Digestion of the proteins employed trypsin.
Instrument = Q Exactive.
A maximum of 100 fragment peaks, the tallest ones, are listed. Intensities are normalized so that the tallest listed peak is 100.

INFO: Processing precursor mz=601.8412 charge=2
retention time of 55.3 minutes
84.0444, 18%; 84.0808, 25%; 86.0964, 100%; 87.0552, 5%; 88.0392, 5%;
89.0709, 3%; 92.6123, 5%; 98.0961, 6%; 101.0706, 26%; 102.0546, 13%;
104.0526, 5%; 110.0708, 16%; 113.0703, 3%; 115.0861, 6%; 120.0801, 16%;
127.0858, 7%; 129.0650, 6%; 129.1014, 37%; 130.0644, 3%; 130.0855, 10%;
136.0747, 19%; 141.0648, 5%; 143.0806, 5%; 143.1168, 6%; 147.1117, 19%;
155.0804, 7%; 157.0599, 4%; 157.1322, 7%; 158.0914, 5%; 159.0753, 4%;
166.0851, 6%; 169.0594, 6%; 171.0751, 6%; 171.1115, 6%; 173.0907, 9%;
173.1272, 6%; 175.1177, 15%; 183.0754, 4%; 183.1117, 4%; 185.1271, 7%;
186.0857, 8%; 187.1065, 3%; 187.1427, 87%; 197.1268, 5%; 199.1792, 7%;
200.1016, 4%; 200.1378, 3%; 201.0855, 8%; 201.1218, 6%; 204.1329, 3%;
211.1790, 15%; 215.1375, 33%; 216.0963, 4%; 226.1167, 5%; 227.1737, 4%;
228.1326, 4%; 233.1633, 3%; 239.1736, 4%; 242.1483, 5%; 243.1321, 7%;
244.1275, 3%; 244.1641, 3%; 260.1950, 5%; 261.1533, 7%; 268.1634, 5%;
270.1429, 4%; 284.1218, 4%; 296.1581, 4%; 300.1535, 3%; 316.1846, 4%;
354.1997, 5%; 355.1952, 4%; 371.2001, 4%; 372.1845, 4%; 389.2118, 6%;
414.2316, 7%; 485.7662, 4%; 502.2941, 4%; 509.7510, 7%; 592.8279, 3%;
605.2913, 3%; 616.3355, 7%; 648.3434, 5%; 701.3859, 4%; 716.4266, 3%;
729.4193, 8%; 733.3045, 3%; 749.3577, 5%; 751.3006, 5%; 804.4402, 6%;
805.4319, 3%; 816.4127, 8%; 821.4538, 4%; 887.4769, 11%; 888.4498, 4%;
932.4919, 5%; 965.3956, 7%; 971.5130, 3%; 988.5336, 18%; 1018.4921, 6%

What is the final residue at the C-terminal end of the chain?
Lysine [K].

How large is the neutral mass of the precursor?
Result 1201.668 Da; calc: (m/z − 1.00728) × 2.

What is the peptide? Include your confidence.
{"TLTGTLNLQNK": "99%"}

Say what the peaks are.
84.0444 → immonium Q-NH3
84.0808 → immonium K-NH3
86.0964 → immonium L/I
87.0552 → immonium N
101.0706 → immonium Q
129.1014 → y1-H2O
130.0855 → y1-NH3
147.1117 → y1
187.1427 → a2
197.1268 → b2-H2O
215.1375 → b2
244.1275 → y2-NH3
261.1533 → y2
316.1846 → b3
355.1952 → b4-H2O
371.2001 → y3-H2O
372.1845 → y3-NH3
389.2118 → y3
485.7662 → y9-H2O++
502.2941 → y4
592.8279 → p-H2O++
616.3355 → y5
729.4193 → y6
971.5130 → y9-NH3
988.5336 → y9

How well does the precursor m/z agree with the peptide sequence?
The calculated value is m/z 601.8406, and the resulting error is +1.0 ppm.